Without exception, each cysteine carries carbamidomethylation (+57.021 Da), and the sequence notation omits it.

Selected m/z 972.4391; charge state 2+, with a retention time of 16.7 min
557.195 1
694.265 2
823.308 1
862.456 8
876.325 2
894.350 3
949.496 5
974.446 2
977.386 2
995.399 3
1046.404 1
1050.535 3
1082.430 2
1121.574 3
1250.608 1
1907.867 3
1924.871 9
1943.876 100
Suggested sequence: ESGMTSTEATSPTTTSSLR
Confidence in the match: 0.90
Competing matches: nothing close
Modified residues: none | Precursor mass error: -7.9 ppm | Matched intensity: 90% | Cleavages seen: 5 of 18 | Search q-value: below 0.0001 | Observed mass: 1942.864 Da | Stretches of unproven order: E1-T7, P12-R19
Annotation: 1943.876: parent+, 862.456: y8+, 949.496: y9+, 1121.574: y11+, 894.350: b9+, 995.399: b10+, 1050.535: y10+, 876.325: b9-H2O+, 977.386: b10-H2O+, 694.265: b7+, 1082.430: b11+, 1250.608: y12+, 823.308: b8+

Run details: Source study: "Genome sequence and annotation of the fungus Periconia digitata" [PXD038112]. organism=Periconia digitata. Recorded for this sample: strain: Y3 (CNCM I-4278); material: mycelium. Proteolytic enzyme: trypsin. MS instrument: timsTOF Pro.